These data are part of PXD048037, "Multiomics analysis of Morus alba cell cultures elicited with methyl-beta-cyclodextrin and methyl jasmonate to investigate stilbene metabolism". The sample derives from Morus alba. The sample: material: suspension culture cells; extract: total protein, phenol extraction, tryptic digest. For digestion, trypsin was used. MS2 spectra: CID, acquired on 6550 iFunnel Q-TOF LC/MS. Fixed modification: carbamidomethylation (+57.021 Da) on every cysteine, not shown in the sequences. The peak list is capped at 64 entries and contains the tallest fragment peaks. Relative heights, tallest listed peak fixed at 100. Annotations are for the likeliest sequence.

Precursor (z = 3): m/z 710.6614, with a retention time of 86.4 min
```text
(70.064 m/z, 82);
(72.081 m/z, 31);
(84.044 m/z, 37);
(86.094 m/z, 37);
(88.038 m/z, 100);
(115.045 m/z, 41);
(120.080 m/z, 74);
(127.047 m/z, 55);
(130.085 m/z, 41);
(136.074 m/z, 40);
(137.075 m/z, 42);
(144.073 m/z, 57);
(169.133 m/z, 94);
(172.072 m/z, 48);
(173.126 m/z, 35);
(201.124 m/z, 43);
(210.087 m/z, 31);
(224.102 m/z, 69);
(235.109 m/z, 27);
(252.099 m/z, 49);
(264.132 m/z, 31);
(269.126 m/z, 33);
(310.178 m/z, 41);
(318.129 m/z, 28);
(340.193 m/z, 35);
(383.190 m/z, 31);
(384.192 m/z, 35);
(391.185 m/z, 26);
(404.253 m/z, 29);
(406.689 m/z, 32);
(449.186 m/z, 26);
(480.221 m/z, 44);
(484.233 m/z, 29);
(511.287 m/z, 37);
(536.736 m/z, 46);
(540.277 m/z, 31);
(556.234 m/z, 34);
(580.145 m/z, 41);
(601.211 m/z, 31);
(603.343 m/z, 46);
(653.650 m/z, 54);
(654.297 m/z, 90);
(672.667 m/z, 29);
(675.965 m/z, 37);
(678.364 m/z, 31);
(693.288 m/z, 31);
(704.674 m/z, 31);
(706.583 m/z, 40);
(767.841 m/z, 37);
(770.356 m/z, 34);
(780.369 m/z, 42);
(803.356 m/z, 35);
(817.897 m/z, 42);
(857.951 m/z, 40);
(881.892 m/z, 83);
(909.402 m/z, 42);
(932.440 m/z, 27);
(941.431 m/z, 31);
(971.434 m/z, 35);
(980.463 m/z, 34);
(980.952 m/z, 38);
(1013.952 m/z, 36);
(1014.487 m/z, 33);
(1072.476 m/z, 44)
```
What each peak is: y(2) at 310.178, y(6) at 780.369, y(7) at 909.402, y(8) at 1072.476, y(8)^2 at 536.736, y(12)^2 at 767.841, y(14)^2 at 881.892, b(2) at 172.072, b(3) at 269.126, y(1)-NH3 at 130.085, y(16)-NH3^2 at 971.434, b(3)-NH3 at 252.099, b(9)-H2O at 941.431, precursor-H2O^3 at 704.674, internal-GPVE at 383.190, immonium P at 70.064, immonium V at 72.081, immonium E-H2O at 84.044, immonium D at 88.038, immonium F at 120.080, immonium Y at 136.074
Proposed peptide: NGPVEVDFTVYEDFAHYK, strong, 90%
Modified residues: none; Calculated mass: 2128.9742 Da; Mass error: -5.5 ppm; Cleavages seen: 8 of 17; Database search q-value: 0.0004; Neutral mass: 2128.962 Da; Residues the ladder does not order: N1-G2, E5-V6, D7-V10, D13-H16, Y17-K18